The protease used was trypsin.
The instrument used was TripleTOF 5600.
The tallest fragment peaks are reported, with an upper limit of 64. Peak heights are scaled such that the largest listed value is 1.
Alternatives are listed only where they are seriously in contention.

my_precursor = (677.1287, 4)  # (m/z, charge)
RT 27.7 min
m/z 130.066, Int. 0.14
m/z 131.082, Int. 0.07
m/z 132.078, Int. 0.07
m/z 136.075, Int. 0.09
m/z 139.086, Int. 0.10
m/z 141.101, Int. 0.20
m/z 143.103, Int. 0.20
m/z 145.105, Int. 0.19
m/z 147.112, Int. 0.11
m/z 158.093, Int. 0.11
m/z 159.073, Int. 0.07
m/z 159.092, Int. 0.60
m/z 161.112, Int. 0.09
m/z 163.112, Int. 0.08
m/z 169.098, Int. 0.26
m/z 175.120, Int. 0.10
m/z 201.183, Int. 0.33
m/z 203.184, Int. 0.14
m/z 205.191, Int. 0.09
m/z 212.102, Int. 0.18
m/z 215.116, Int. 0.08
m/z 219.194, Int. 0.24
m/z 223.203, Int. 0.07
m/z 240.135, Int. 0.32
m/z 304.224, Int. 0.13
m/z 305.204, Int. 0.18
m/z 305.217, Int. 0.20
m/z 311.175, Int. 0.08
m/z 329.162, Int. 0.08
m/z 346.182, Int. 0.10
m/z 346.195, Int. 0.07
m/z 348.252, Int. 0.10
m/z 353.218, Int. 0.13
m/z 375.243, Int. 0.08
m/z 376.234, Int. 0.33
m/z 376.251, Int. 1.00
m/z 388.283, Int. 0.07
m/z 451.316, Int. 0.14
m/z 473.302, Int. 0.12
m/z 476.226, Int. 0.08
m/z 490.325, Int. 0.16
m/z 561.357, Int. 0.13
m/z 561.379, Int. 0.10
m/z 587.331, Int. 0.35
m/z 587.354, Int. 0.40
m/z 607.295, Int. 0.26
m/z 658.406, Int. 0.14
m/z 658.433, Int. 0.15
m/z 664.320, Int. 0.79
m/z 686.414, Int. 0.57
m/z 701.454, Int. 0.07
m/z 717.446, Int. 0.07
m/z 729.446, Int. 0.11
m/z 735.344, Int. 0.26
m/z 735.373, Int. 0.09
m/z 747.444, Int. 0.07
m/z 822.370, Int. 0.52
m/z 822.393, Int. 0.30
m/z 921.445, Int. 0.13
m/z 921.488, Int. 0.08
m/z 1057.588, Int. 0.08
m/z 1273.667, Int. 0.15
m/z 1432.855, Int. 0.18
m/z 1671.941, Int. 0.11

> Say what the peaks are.
y1 at 175.120, y4 at 346.182, y7 at 607.295, y8 at 664.320, y9 at 735.344, y10 at 822.393, y11 at 921.445, y15 at 1273.667, b1 at 376.251, b2 at 473.302, b3 at 587.354, b4 at 686.414, b8 at 1432.855, y1-NH3 at 158.093, y2-NH3 at 215.116, y4-NH3 at 329.162, y5-NH3 at 476.226, a1 at 348.252, PA-CO internal at 141.101, PA internal at 169.098, PN internal at 212.102, PAA internal at 240.135, PAAI internal at 353.218, WAGK(itraq8) internal at 747.444, W immonium at 159.092

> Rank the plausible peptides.
(itraq8)-APNVWAGK(itraq8)PAAIVSAGGGFGGGR
Reliability: very high, 99%

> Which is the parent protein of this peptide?
NAD(P)H dehydrogenase (quinone) (Ahy_A05g022130, A0A445CZQ9), residues 110 to 132 (shared; other genes: 1).